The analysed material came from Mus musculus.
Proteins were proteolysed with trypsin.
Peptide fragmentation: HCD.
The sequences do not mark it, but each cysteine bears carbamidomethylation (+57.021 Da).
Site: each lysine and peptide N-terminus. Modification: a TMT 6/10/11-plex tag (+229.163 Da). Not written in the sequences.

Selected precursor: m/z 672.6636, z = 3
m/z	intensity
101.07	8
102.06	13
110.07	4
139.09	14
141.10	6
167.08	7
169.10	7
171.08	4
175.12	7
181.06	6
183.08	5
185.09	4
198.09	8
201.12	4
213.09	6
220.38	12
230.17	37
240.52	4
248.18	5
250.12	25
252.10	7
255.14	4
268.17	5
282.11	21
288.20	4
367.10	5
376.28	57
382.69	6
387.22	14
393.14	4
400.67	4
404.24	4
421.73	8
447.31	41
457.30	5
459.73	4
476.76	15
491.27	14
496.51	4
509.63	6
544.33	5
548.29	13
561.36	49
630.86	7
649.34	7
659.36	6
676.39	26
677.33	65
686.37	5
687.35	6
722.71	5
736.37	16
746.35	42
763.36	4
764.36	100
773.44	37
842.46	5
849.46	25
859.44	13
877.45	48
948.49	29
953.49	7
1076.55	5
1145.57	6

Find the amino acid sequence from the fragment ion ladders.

Taking the precursor at m/z 672.6636 with its charge of 3+, we get a neutral mass of 2014.969 Da.

y-ion ladder, read starting at the C-terminus, from H2O plus a proton (19.018):
y1 376.28: +357.26 = K(+229.16)
y2 447.31: +71.03 = A
y3 561.36: +114.05 = N
y4 676.39: +115.03 = D
y5 773.44: +97.05 = P
Last y ion to whole peptide (MH+): 1242.54 = a stretch of undetermined residues

b series read N-terminus first; origin at a proton (1.007):
b2 404.24: +403.23 = perhaps S + S, after taking off the terminal +229.16
b3 491.27: +87.03 = S
b4 548.29: +57.02 = G
b5 677.33: +129.04 = E
b6 764.36: +87.03 = S
b7 877.45: +113.09 = L/I
b8 948.49: +71.04 = A
b9 1076.55: +128.06 = Q

Across the two ladders, b 1076.55 to the complement of y 773.44: 166.99 = S(+79.97)

Putting the steps together: [403.23]SGESLAQS(+79.97)PDNAK. This is not a full sequence. I and L are not distinguished.

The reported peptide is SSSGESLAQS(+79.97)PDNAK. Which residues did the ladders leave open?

(+229.16)-SS accounts for the 403.23 gap (calc. 403.227).
The whole peptide comes to 2014.961 Da, against 2014.969 measured.

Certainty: 0.99
Peak assignments: 101.07 is immonium Q | 102.06 is immonium E | 185.09 is int. PD-CO | 201.12 is int. SL | 213.09 is int. PD | 230.17 is whole tag | 367.10 is int. AQS(+79.97) | 376.28 is y1+ | 387.22 is y5++ | 404.24 is b2+ | 421.73 is y6-H3PO4++ | 447.31 is y2+ | 491.27 is b3+ | 544.33 is y3-NH3+ | 548.29 is b4+ | 561.36 is y3+ | 649.34 is a5+ | 659.36 is y4-NH3+ | 676.39 is y4+ | 677.33 is b5+ | 736.37 is a6+ | 746.35 is b6-H2O+ | 763.36 is y12++ | 764.36 is b6+ | 773.44 is y5+ | 842.46 is y6-H3PO4+ | 849.46 is a7+ | 859.44 is b7-H2O+ | 877.45 is b7+ | 948.49 is b8+ | 1076.55 is b9+ | 1145.57 is b10-H3PO4+